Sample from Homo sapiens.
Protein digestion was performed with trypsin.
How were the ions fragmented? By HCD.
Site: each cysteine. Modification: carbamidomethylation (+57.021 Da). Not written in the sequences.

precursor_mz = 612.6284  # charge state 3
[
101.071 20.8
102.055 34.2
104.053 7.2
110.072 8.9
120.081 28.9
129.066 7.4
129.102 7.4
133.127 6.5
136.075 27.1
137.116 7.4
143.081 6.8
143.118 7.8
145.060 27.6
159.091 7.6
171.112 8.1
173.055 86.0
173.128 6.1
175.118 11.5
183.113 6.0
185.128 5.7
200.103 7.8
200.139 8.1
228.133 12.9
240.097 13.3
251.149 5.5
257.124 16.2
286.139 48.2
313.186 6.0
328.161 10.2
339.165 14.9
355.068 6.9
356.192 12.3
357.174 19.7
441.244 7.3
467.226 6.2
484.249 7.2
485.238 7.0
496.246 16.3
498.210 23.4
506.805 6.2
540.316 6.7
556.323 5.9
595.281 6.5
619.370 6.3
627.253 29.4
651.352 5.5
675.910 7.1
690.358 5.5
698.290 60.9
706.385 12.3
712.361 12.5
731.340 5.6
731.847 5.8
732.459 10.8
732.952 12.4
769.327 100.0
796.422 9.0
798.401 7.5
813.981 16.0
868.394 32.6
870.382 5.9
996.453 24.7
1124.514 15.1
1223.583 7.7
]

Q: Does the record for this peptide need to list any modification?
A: Yes, this peptide has carbamylation on the N-terminus.

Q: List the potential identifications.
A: {"[Carbamyl]-ELAQQVQQVAAEYCR": "very high"}

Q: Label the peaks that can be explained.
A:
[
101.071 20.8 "Imm-Q"
102.055 34.2 "Imm-E"
104.053 7.2 "?"
110.072 8.9 "?"
120.081 28.9 "?"
129.066 7.4 "?"
129.102 7.4 "?"
133.127 6.5 "?"
136.075 27.1 "Imm-Y"
137.116 7.4 "?"
143.081 6.8 "int(AA)"
143.118 7.8 "int(VA-CO)"
145.060 27.6 "a1"
159.091 7.6 "?"
171.112 8.1 "int(VA)"
173.055 86.0 "b1"
173.128 6.1 "?"
175.118 11.5 "y1"
183.113 6.0 "?"
185.128 5.7 "int(LA)"
200.103 7.8 "int(AQ)"
200.139 8.1 "int(QV-CO)"
228.133 12.9 "int(QV)"
240.097 13.3 "?"
251.149 5.5 "?"
257.124 16.2 "int(QQ)"
286.139 48.2 "b2"
313.186 6.0 "int(LAQ)"
328.161 10.2 "int(AQQ)"
339.165 14.9 "b3-H2O"
355.068 6.9 "?"
356.192 12.3 "int(QQV)"
357.174 19.7 "b3"
441.244 7.3 "int(LAQQ)"
467.226 6.2 "b4-H2O"
484.249 7.2 "int(QQVQ)"
485.238 7.0 "b4"
496.246 16.3 "?"
498.210 23.4 "y3"
506.805 6.2 "?"
540.316 6.7 "?"
556.323 5.9 "?"
595.281 6.5 "b5-H2O"
619.370 6.3 "?"
627.253 29.4 "y4"
651.352 5.5 "?"
675.910 7.1 "?"
690.358 5.5 "?"
698.290 60.9 "y5"
706.385 12.3 "?"
712.361 12.5 "b6"
731.340 5.6 "y12-H2O²⁺"
731.847 5.8 "y12-H2O²⁺+i"
732.459 10.8 "?"
732.952 12.4 "?"
769.327 100.0 "y6"
796.422 9.0 "?"
798.401 7.5 "?"
813.981 16.0 "?"
868.394 32.6 "y7"
870.382 5.9 "?"
996.453 24.7 "y8"
1124.514 15.1 "y9"
1223.583 7.7 "y10"
]

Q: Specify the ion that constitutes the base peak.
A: m/z 769.327 is assigned as y6, that is, the last 6 residues (AAEYCR), charge 1+.

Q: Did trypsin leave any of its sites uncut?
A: No missed sites.